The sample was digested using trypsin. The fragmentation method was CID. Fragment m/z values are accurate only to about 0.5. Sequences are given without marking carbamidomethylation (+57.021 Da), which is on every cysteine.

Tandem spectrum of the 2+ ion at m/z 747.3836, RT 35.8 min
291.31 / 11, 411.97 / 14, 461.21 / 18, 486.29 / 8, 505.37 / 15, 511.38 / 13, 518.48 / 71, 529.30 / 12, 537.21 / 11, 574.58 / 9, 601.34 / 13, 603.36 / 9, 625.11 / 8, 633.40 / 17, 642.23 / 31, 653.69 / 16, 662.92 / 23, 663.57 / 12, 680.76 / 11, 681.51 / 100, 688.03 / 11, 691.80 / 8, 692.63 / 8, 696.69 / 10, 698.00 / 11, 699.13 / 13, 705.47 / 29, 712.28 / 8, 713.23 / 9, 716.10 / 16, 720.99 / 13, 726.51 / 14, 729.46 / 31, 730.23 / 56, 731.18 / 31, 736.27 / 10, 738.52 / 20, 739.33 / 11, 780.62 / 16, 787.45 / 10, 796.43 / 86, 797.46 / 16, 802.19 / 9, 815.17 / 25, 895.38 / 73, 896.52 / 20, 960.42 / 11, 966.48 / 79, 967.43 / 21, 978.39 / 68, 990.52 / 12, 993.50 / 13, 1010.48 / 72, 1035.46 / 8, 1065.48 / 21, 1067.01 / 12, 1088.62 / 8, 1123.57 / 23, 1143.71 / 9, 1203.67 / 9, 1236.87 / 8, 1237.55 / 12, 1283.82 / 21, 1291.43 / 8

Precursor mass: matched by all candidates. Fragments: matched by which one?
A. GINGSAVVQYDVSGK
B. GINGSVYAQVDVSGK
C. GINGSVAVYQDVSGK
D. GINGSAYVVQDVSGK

C, i.e. GINGSVAVYQDVSGK. How many b and y ions match? 7 for A, 6 for B, 9 for C and 6 for D.

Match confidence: secure, 99%
Interpreted peaks: y3 (291.31), y5 (505.37), b6-NH3 (511.38), y6 (633.40), precursor-H2O²⁺ (738.52), y7 (796.43), y7 iso1 (797.46), y8 (895.38), y8 iso1 (896.52), y9 (966.48), y9 iso1 (967.43), y10 (1065.48), b12 (1203.67)